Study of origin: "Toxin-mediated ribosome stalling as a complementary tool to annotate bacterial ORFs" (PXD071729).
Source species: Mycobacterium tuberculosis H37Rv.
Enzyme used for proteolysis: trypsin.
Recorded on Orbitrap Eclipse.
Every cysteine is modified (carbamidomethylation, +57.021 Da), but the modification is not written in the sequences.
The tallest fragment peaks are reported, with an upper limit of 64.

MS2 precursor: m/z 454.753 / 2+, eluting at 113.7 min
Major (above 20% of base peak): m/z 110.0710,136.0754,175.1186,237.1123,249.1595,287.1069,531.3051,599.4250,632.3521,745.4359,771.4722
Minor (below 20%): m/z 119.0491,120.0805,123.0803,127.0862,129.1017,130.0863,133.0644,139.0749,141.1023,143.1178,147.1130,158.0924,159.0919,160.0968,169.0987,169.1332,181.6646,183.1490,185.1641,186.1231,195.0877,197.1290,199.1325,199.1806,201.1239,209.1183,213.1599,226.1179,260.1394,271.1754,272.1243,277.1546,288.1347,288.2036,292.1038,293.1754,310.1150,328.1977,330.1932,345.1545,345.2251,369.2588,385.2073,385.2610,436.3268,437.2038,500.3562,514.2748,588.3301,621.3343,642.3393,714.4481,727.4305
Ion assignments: [(175.12, "y1 +R"), (288.20, "y2 +L"), (345.23, "y3 +G"), (531.31, "y4 +W"), (632.35, "y5 +T"), (745.44, "y6 +L"), (277.15, "b2 +YL"), (158.09, "y1-NH3"), (271.18, "y2-NH3"), (328.20, "y3-NH3"), (514.27, "y4-NH3"), (727.43, "y6-H2O"), (249.16, "a2"), (260.14, "internal TW-CO"), (288.13, "internal TW"), (345.15, "internal TWG"), (136.08, "immonium Y"), (159.09, "immonium W")]
Likeliest peptide: YLTWGLR
Posterior probability: 0.99
Modifications: none; Formula: C44H65N11O10; Calculated monoisotopic mass: 907.4916 Da; Bonds covered: 6 of 6; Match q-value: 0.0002; From protein: Conserved protein (Rv0157A, I6WXK8); Location: 20-26; Protein's organism: Mycobacterium tuberculosis; Neutral mass: 907.491 Da
Likely interfering peptide: HGDVLVIR (2+, m/z 454.77): b2 195.09, b3 310.12, y4 500.36, y5 599.43, b6 621.33, y6 714.45, y7 771.47